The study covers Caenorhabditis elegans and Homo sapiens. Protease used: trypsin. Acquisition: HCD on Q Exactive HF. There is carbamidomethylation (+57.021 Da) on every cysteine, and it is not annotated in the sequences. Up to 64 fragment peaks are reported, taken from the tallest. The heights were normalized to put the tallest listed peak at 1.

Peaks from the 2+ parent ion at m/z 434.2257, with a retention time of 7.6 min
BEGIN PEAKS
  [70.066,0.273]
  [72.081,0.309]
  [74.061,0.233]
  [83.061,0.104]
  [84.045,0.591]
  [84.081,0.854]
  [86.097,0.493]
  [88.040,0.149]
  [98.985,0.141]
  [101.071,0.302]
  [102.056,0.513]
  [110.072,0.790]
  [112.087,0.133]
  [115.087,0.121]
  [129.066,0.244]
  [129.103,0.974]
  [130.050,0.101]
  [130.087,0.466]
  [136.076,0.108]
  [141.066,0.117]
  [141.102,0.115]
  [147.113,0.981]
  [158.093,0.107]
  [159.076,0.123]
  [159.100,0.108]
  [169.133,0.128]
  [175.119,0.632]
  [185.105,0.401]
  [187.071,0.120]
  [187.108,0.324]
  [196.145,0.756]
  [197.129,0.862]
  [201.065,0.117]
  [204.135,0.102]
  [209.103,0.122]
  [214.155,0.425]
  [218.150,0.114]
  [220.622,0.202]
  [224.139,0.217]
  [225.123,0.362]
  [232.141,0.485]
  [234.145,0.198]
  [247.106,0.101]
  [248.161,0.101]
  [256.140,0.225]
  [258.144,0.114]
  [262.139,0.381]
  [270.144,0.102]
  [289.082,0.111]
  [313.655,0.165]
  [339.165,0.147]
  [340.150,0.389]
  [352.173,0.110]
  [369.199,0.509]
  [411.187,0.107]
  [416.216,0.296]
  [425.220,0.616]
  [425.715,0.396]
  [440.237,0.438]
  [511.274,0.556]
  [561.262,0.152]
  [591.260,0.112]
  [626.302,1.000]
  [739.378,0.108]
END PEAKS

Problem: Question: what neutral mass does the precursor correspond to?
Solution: By the relation M = (m/z − 1.00728) × 2, M is 866.437 Da.

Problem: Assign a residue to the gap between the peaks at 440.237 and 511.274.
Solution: The spacing comes out at 71.037. That corresponds to alanine (A), residue mass 71.037.

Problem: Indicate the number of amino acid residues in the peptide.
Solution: 8 residues.

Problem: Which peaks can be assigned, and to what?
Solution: 175.119 -> y1, 232.141 -> y2, 369.199 -> y3, 440.237 -> y4, 220.622 -> y4++, 511.274 -> y5, 256.140 -> y5++, 626.302 -> y6, 313.655 -> y6++, 739.378 -> y7, 158.093 -> y1-NH3, 352.173 -> y3-NH3, 224.139 -> b2-H2O, 225.123 -> b2-NH3, 339.165 -> b3-H2O, 340.150 -> b3-NH3, 411.187 -> b4-NH3, 101.071 -> a1, 214.155 -> a2, 425.220 -> precursor-H2O++, 425.715 -> precursor-NH3++, 159.076 -> internal DA-CO, 187.071 -> internal DA, 209.103 -> internal AH, 84.045 -> imm Q-NH3, 86.097 -> imm L/I, 88.040 -> imm D, 110.072 -> imm H, 112.087 -> imm R-NH3

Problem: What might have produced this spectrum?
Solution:
#1 QLDAAHGR (prob. 99%)

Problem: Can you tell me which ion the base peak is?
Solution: The m/z 626.302 peak is y6, meaning the last 6 residues (DAAHGR), charge 1+.